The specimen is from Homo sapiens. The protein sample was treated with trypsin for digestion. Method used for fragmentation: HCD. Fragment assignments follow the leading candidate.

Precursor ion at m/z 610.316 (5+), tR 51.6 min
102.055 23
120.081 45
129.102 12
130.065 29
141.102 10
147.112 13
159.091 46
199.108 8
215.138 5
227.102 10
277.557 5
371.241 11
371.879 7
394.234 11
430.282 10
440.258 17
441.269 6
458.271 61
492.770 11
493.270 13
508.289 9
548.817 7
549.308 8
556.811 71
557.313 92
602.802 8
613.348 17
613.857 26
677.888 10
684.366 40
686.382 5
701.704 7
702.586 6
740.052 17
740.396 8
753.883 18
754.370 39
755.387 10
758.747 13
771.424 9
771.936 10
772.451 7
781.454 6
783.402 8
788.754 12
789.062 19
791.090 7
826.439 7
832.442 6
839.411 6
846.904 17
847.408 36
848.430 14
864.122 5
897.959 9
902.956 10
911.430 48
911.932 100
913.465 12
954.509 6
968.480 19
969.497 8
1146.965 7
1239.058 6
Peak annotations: 102.055 (imm(E)), 120.081 (imm(F)), 129.102 (y1-H2O), 147.112 (y1), 159.091 (imm(W)), 371.241 (b3), 394.234 (y6++), 440.258 (b4-H2O), 441.269 (QRR internal), 458.271 (b4), 508.289 (y8++), 556.811 (y9++), 557.313 (y9++ isotope), 613.348 (y10++), 677.888 (y11++), 684.366 (b6), 753.883 (b12++), 826.439 (y13-H2O++), 846.904 (b13++), 847.408 (b13++ isotope), 911.430 (b14++), 911.932 (b14++ isotope)
Putative IDs:
* RTLSPEFNERFEWELPLDEAQRRK via the M+1 peak | 80%
* RTLSPEFN[Deamidated]ERFEWELPLDEAQRRK | 10%
Protein match: Extended synaptotagmin-1 (ESYT1, Q9BSJ8); Protein's organism: Homo sapiens